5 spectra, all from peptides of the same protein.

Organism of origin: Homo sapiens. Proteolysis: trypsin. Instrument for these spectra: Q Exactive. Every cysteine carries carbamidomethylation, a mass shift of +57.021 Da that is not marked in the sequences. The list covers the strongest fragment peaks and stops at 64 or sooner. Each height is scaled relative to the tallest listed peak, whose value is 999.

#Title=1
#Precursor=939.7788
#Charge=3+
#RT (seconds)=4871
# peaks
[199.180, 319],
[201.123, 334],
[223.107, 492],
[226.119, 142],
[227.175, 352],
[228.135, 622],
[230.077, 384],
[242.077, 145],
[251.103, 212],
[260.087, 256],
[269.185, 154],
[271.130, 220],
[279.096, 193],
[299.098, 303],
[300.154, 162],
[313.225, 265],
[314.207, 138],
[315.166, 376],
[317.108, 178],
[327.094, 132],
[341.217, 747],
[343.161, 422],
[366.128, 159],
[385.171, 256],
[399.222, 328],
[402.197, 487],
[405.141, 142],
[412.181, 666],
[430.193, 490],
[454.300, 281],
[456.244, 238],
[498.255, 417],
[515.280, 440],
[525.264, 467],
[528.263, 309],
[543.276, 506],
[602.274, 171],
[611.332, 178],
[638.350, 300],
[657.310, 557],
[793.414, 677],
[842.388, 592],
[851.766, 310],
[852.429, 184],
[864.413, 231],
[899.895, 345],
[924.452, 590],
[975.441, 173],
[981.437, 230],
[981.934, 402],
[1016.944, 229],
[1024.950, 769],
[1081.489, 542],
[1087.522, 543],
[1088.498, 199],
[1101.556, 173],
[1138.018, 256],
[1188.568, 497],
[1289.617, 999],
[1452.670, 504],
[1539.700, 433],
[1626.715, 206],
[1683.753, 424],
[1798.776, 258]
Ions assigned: 1289.62 = y10 | 1024.95 = y17^2 | 341.22 = int GGLL | 793.41 = y6 | 412.18 = b5-18 | 228.14 = int GGL | 842.39 = y14^2 | 924.45 = y7 | 657.31 = y5 | 1087.52 = y8 | 1081.49 = y18^2 | 543.28 = b6 | 1452.67 = y11 | 1188.57 = y9 | 223.11 = int SY-28 | 430.19 = b5 | 402.20 = a5 | 525.26 = b6-18 | 515.28 = a6 | 1539.70 = y12 | 1683.75 = y14 | 343.16 = int DGGL | 981.93 = y16^2 M+1 | 230.08 = int DGG | 227.18 = int LL | 899.90 = y15^2 | 201.12 = b2 | 399.22 = y3 | 199.18 = int LL-28 | 528.26 = y4 | 638.35 = b7-18 | 1798.78 = y15 | 260.09 = int SDG | 1138.02 = y19^2 | 981.44 = y16^2 | 251.10 = int SY | 1626.72 = y13 | 279.10 = int YD | 317.11 = int SDGG | 300.15 = y2 | 366.13 = int SYD | 242.08 = int SDG-18 | 314.21 = int LLS
Proposed sequence: LSDGGLLLSYDGSSYTTYMK[Label:13C(6)15N(2)]EEVDR[Label:13C(6)15N(4)] [0.99]

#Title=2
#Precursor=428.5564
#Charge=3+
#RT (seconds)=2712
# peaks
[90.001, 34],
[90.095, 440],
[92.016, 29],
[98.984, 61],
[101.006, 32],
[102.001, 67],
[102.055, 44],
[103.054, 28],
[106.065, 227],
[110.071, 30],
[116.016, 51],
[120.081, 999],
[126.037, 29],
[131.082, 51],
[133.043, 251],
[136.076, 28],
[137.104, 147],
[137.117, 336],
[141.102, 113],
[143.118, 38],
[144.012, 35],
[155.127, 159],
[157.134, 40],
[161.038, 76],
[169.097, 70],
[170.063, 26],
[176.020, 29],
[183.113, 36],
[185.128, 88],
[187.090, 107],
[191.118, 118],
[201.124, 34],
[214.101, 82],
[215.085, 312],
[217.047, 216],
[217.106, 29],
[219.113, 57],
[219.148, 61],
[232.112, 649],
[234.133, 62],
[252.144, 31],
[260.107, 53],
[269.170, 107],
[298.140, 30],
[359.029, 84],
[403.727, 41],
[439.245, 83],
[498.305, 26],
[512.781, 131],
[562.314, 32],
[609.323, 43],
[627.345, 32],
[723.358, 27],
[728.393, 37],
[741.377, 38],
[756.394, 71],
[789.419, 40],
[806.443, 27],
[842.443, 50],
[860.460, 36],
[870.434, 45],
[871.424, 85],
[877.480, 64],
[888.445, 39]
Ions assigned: 120.08 = imm. F | 232.11 = a2 | 137.12 = y1-18 | 133.04 = a1 | 155.13 = y1 | 512.78 = y8^2 | 191.12 = int FA-28 | 269.17 = y2 | 185.13 = int AL | 439.25 = y7^2 | 877.48 = y7 | 219.11 = int FA | 260.11 = b2 | 102.06 = imm. E | 403.73 = y6^2 | 789.42 = y6-17 | 157.13 = int AL-28 | 860.46 = y7-17 | 562.31 = y9^2 | 252.14 = y2-17 | 806.44 = y6 | 498.31 = int FALR[Label:13C(6)15N(4)]
Proposed sequence: CVFALR[Label:13C(6)15N(4)]EENK[Label:13C(6)15N(2)] [0.99]

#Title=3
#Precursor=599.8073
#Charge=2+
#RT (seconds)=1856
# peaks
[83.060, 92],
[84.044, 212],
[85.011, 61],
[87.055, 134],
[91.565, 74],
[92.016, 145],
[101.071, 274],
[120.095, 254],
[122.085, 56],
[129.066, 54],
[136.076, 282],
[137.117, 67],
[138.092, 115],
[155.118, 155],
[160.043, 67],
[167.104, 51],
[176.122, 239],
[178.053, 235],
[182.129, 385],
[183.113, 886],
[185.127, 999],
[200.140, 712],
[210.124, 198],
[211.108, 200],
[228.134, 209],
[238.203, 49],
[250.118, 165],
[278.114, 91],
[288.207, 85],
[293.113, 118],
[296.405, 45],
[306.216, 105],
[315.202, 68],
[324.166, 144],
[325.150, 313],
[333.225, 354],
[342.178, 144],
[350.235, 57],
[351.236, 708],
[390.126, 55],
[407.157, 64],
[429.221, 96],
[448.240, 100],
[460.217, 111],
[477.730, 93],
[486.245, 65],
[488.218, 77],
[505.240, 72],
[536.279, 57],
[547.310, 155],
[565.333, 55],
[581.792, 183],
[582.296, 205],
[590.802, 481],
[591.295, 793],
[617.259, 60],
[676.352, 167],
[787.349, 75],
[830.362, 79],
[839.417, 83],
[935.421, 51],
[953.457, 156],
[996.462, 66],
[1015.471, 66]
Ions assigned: 185.13 = y1 | 591.30 = parent-17^2 | 200.14 = a2 | 351.24 = y2 | 590.80 = parent-18^2 | 333.23 = y2-18 | 325.15 = b3-17 | 136.08 = imm. Y | 101.07 = a1 | 84.04 = imm. E-18 | 228.13 = b2 | 211.11 = b2-17 | 210.12 = b2-18 | 250.12 = int NY-28 | 324.17 = b3-18 | 342.18 = b3 | 87.06 = imm. N | 293.11 = int YE | 429.22 = y6^2 | 477.73 = y7-17^2 | 278.11 = int NY | 830.36 = b7-18 | 488.22 = b4-17 | 505.24 = b4 | 486.25 = y7^2 | 407.16 = int NYE | 617.26 = b5-17 | 565.33 = y4
Proposed sequence: QVNYEVDR[Label:13C(6)15N(4)]R[Label:13C(6)15N(4)] [0.99]

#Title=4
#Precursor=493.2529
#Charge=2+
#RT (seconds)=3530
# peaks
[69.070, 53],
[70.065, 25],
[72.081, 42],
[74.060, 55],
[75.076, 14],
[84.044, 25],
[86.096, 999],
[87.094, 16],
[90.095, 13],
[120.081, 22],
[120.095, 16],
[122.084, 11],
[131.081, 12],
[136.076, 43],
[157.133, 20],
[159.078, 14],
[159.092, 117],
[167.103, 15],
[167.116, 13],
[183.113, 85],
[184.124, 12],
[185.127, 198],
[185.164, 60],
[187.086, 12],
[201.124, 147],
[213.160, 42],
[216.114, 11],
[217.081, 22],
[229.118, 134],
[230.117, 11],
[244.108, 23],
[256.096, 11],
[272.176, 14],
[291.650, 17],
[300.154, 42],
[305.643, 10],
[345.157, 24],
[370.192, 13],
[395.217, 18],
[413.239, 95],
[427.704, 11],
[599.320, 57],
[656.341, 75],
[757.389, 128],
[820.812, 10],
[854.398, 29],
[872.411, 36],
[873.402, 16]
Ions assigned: 86.10 = imm. L/I | 185.13 = y1 | 201.12 = a2 | 229.12 = b2 | 757.39 = y6 | 159.09 = imm. W | 413.24 = y3 | 656.34 = y5 | 599.32 = y4 | 74.06 = imm. T | 300.15 = y2 | 872.41 = y7 | 854.40 = y7-18 | 345.16 = int TGW | 244.11 = int GW | 217.08 = int DT | 291.65 = y4-17^2 | 159.08 = int TG | 370.19 = y6-18^2 | 167.12 = y1-18 | 131.08 = int TG-28 | 216.11 = int GW-28 | 427.70 = y7-18^2
Proposed sequence: IDTGWLDR[Label:13C(6)15N(4)] [0.99]

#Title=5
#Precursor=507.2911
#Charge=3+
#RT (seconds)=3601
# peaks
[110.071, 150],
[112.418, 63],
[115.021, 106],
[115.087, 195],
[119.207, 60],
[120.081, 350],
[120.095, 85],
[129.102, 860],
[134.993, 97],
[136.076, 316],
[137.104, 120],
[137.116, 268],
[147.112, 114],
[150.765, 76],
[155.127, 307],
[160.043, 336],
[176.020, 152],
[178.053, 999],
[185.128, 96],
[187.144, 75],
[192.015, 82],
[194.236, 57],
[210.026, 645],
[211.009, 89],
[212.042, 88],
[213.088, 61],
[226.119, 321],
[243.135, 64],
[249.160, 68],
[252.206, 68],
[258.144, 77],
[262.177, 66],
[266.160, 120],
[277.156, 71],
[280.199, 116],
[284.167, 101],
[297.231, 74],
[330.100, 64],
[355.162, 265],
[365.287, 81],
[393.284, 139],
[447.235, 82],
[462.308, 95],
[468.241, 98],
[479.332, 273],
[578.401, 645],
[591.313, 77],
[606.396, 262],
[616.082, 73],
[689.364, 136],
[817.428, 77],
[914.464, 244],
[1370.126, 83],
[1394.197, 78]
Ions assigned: 578.40 = a5 | 136.08 = imm. Y | 155.13 = y1 | 137.12 = y1-18 | 355.16 = int PQE | 606.40 = b5 | 914.46 = y7 | 393.28 = b3 | 689.36 = y5 | 266.16 = y2-18 | 280.20 = b2 | 284.17 = y2 | 447.24 = y3 | 365.29 = a3 | 817.43 = y6 | 252.21 = a2
Proposed sequence: R[Label:13C(6)15N(4)]ILNVPQELYEK[Label:13C(6)15N(2)] [0.99]

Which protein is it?
Acetyl-CoA carboxylase 1 (ACACA, Q13085).